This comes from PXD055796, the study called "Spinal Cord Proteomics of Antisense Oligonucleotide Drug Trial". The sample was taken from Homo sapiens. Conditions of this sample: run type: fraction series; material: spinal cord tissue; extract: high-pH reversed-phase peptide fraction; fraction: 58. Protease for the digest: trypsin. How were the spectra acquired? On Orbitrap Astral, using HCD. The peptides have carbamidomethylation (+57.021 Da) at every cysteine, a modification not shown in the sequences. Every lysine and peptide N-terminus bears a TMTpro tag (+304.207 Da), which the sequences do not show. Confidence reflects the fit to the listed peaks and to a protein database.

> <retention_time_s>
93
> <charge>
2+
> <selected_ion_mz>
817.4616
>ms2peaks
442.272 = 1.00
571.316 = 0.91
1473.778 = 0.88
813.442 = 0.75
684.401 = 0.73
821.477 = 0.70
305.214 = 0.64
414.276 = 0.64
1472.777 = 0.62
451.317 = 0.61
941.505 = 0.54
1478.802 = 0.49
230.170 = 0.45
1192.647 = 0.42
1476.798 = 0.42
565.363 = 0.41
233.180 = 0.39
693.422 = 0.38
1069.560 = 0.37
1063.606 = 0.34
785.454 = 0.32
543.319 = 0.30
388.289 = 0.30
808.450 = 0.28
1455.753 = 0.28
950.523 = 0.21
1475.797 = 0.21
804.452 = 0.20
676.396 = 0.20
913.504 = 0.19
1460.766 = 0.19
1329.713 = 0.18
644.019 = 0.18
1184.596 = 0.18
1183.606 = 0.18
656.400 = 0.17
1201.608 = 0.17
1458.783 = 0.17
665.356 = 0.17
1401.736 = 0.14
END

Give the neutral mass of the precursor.
First m/z − 1.00728, then × 2: 1632.909 Da.

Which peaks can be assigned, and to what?
305.214 tag ion
414.276 a1
442.272 b1
571.316 y5
684.401 y6
785.454 y7
808.450 parent-H2O 2+
950.523 b5
1063.606 b6
1192.647 b7

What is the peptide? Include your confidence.
HYMITLEVPAR
Certainty: 90%

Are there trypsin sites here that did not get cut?
None were missed.

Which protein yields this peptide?
Mitochondrial chaperone BCS1 (BCS1L, Q9Y276), residues 46 to 56.